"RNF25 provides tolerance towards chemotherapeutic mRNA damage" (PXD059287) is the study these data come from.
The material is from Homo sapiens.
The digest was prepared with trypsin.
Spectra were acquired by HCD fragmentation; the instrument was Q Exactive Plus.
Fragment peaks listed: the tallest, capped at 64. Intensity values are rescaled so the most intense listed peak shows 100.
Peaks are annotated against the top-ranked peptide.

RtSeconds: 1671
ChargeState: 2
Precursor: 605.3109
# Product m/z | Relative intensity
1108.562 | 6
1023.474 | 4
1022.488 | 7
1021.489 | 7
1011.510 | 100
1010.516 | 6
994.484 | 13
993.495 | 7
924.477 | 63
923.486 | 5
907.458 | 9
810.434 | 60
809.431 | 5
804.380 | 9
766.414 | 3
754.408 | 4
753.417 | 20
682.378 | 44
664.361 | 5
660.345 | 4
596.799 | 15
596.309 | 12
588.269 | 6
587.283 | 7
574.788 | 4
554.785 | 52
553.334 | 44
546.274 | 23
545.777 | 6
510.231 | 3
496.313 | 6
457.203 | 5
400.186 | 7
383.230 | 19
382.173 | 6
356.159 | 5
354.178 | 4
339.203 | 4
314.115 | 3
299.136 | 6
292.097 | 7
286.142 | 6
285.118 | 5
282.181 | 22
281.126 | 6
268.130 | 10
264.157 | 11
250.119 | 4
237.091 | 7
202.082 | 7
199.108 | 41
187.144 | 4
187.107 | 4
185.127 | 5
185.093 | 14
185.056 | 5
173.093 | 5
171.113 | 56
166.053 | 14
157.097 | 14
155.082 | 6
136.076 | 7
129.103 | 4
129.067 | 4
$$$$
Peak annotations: y1 +R[Label:13C(6)15N(4)] at 185.127; y2 +P at 282.181; y3 +T at 383.230; y4 +L at 496.313; y5 +G at 553.334; y6 +E at 682.378; y7 +A at 753.417; y8 +G at 810.434; y9 +N at 924.477; y10 +S at 1011.510; y11 +P at 1108.562; y11^2 at 554.785; b2 +TP at 199.108; b3 +S at 286.142; b4 +N at 400.186; b5 +G at 457.203; y6-H2O at 664.361; y9-NH3 at 907.458; y10-H2O at 993.495; y10-NH3 at 994.484; y11-H2O^2 at 545.777; y11-NH3^2 at 546.274; b3-H2O at 268.130; b4-H2O at 382.173; b6-H2O at 510.231; a2 at 171.113; p-H2O^2 at 596.309; p-NH3^2 at 596.799; int(GA) at 129.067; int(PS-CO) at 157.097; int(PS) at 185.093; int(SN) at 202.082; int(PSN-H2O) at 281.126; int(PSN) at 299.136; int(PSNG) at 356.159
Best candidate: TPSNGAEGLTPR[Label:13C(6)15N(4)] (prob. 0.99)
Theoretical neutral mass: 1208.6025 Da; Share of listed intensity explained: 81%; Backbone bonds with an ion: 11 of 11; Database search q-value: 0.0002; Species: Homo sapiens